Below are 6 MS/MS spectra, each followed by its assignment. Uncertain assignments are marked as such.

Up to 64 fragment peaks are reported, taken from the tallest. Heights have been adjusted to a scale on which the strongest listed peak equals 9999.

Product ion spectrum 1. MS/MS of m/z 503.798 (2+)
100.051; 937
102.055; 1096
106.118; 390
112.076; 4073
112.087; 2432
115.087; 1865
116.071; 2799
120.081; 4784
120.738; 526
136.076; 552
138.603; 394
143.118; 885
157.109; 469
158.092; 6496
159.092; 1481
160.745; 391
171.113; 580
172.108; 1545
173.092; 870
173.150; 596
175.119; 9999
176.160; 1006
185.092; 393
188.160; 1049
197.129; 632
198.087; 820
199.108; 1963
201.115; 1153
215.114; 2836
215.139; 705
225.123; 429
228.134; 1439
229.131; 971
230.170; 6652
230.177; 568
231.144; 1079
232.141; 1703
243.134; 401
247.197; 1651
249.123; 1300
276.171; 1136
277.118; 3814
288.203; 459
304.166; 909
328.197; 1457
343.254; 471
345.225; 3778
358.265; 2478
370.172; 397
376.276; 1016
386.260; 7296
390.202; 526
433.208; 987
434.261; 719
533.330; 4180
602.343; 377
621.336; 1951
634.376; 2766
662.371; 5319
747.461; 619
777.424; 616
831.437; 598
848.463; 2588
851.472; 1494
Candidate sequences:
#1 [TMT6plex]-FGVELGR - 45%
Precursor neutral mass: 1005.581 Da
Peaks accounted for: 175.119 = y1, 230.170 = cleaved tag, 158.092 = y1-17, 662.371 = b4, 120.081 = imm(F), 533.330 = b3, 345.225 = y3, 215.114 = y2-17, 634.376 = a4, 112.087 = imm(R-17), 232.141 = y2, 328.197 = y3-17, 102.055 = imm(E), 434.261 = b2, 157.109 = y1-18

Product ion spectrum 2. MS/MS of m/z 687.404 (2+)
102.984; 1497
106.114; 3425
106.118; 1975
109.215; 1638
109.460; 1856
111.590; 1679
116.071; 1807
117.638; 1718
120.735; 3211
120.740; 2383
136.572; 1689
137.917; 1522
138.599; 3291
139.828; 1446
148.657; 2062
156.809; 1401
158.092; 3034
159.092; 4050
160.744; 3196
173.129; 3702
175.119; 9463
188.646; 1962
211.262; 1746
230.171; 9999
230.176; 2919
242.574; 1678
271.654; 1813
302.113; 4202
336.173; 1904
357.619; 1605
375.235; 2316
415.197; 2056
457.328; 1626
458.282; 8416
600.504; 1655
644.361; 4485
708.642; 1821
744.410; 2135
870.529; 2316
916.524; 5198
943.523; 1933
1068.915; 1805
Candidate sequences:
#1 [TMT6plex]-LDWLLESIR - 65%
Precursor neutral mass: 1372.793 Da
Peaks accounted for: 230.171 = cleaved tag, 175.119 = y1, 458.282 = b2, 916.524 = y7, 644.361 = b3, 159.092 = imm(W), 158.092 = y1-17, 375.235 = y3, 870.529 = b5, 415.197 = int DWL

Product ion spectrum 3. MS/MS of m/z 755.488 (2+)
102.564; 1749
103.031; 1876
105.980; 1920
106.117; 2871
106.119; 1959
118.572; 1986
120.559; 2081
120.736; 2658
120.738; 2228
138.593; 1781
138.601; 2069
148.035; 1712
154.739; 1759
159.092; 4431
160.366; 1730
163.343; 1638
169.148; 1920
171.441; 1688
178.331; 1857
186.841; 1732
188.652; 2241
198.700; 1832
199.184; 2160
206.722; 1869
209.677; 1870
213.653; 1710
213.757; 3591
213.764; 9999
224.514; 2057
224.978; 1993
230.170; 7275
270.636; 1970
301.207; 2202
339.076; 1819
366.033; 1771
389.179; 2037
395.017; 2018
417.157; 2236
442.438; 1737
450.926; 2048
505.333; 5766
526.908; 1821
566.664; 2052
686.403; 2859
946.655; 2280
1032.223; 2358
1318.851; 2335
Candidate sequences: none found
Precursor neutral mass: 1508.961 Da

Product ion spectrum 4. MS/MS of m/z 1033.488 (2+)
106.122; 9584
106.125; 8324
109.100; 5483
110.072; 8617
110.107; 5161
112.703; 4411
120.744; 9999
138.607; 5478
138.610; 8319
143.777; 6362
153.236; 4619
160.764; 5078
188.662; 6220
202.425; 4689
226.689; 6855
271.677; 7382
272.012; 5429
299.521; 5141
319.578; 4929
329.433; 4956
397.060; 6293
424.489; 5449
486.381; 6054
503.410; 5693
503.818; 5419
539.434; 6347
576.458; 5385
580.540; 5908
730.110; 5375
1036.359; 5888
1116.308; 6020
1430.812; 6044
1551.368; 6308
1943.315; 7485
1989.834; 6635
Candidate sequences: unknown
Precursor neutral mass: 2064.961 Da

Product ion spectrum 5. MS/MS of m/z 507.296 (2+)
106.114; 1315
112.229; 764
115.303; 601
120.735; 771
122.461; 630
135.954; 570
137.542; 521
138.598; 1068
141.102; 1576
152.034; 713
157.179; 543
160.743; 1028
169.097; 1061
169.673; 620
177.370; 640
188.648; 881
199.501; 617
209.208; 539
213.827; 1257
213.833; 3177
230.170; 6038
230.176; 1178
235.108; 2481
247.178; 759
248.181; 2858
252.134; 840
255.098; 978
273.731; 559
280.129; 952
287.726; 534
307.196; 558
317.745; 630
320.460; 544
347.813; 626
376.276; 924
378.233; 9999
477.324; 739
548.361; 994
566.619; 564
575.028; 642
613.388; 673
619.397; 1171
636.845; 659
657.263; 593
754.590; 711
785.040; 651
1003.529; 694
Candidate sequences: no confident match
Precursor neutral mass: 1012.577 Da

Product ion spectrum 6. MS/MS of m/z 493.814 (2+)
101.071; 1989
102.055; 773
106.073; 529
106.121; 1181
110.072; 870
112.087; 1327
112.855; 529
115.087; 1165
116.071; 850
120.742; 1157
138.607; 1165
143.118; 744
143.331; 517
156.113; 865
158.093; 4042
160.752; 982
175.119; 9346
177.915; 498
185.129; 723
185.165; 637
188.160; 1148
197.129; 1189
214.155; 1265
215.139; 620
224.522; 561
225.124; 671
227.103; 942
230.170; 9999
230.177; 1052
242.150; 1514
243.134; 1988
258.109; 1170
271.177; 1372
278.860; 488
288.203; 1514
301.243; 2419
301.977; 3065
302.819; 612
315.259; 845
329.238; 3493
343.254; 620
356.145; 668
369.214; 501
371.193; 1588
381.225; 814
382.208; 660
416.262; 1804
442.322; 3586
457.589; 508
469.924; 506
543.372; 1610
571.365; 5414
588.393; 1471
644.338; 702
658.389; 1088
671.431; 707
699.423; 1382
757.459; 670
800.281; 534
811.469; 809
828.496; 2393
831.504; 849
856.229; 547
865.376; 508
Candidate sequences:
#1 [TMT6plex]-LVEGALR - 25%
Precursor neutral mass: 985.613 Da
Peaks accounted for: 230.170 = cleaved tag, 175.119 = y1, 571.365 = b3, 158.093 = y1-17, 442.322 = b2, 416.262 = y4, 543.372 = a3, 371.193 = int EGAL, 242.150 = int GAL, 288.203 = y2, 699.423 = b5, 271.177 = y2-17, 112.087 = imm(R-17), 258.109 = int EGA, 315.259 = a1, 102.055 = imm(E), 671.431 = a5, 343.254 = b1

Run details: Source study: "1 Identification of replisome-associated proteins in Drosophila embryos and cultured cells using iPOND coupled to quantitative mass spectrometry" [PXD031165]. The sample was sourced from Drosophila melanogaster. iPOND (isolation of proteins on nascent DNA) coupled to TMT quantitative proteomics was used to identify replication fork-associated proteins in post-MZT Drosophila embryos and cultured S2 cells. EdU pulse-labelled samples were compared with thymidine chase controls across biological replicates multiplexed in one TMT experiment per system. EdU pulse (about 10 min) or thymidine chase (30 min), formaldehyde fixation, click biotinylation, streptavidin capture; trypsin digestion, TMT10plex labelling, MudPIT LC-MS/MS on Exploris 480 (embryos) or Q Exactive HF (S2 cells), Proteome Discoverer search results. The sample: material: whole embryos; time: 3-5 h after egg laying (post-MZT); extract: iPOND streptavidin pull-down of EdU-labelled nascent chromatin; multiplexed conditions: EdU pulse and thymidine chase replicates. Peptides were generated by digestion with trypsin. Ion dissociation was performed by HCD.